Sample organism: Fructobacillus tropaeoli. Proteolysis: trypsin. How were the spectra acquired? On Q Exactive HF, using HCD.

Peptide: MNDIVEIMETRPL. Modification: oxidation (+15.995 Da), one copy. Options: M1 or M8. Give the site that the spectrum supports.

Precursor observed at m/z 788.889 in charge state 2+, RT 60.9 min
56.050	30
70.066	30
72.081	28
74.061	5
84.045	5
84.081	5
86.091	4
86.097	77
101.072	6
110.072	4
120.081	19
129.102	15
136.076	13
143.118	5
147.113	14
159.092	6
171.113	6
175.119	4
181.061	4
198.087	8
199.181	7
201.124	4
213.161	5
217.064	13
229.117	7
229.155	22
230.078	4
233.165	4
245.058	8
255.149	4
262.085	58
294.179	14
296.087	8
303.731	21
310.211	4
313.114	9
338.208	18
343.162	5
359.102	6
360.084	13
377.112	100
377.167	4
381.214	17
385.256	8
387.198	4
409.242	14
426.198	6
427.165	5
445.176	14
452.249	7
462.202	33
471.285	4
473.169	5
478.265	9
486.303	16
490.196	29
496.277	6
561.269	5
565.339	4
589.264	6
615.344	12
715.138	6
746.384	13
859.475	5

b2 at 262.085, b3 at 377.112 and b4 at 490.196 can be explained by M1 but not by M8. Site: M1. Peptide: M[Oxidation]NDIVEIMETRPL.

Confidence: 0.99
Labelled peaks:
y2 +PL 229.155
y3 +R 385.256
y4 +T 486.303
y5 +E 615.344
y6 +M 746.384
y7 +I 859.475
b2 +M[Oxidation]N 262.085
b3 +D 377.112
b4 +I 490.196
b5 +V 589.264
b2-CH4SO 198.087
b2-NH3 245.058
b3-CH4SO 313.114
b3-H2O 359.102
b3-NH3 360.084
b4-CH4SO 426.198
b4-NH3 473.169
a4 462.202
a5 561.269
internal-DI-CO 201.124
internal-IV 213.161
internal-DI 229.117
internal-ND 230.078
internal-NDI 343.162
internal-ETR 387.198
immonium P 70.066
immonium V 72.081
immonium T 74.061
immonium E-H2O 84.045
immonium L/I 86.097